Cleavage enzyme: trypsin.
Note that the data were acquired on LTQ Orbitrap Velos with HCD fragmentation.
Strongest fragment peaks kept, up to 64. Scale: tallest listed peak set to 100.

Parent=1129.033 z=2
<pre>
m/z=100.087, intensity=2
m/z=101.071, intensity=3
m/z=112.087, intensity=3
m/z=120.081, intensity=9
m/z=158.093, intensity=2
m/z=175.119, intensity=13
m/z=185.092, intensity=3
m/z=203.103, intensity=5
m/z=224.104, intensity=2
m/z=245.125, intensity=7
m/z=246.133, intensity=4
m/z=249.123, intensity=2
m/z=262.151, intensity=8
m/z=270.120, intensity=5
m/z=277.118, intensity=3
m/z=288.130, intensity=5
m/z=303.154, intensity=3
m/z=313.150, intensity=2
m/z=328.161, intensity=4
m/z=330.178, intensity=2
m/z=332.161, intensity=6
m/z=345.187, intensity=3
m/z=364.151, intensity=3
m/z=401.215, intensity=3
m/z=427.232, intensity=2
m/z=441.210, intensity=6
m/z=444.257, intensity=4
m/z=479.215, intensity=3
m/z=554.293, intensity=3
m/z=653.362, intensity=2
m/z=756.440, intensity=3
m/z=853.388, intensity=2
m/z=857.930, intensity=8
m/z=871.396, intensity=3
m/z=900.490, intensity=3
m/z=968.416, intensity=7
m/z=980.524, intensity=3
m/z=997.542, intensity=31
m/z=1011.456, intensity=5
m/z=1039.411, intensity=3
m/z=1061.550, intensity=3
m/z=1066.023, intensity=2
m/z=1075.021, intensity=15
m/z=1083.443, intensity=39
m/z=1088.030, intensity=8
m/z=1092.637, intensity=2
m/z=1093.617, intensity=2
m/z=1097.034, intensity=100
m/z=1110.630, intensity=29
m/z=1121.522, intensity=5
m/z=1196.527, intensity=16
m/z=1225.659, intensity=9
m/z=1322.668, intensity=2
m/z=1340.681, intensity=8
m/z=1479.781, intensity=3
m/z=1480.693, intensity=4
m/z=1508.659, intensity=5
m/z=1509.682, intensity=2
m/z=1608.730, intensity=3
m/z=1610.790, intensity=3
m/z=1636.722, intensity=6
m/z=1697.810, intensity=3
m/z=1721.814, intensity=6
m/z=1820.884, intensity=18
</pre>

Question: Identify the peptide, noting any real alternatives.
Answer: TTFESMRDDLPGSAQIVM(+15.99)SR (confidence 0.99)

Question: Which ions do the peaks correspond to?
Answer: 101.071 immonium Q, 112.087 immonium R-17, 120.081 immonium F, 158.093 y1-17, 175.119 y1, 185.092 b2-18, 203.103 b2, 245.125 y2-17, 262.151 y2, 313.150 internal-PGSA, 332.161 b3-18, 345.187 y3-64, 364.151 internal-FES, 441.210 internal-PGSAQ, 444.257 y4-64, 479.215 b4, 554.293 internal-PGSAQI, 756.440 y7-64, 853.388 b7, 900.490 y9-64, 968.416 b8, 997.542 y10-64, 1061.550 y10, 1083.443 b9, 1097.034 precursor-64^2+, 1110.630 y11-64, 1196.527 b10, 1225.659 y12-64, 1340.681 y13-64, 1508.659 b14, 1608.730 a15, 1636.722 b15

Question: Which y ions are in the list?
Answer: y1, y2 and y10.

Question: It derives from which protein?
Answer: Dihydrofolate reductase HdrA (hdrA, P15093), residues 47 to 66.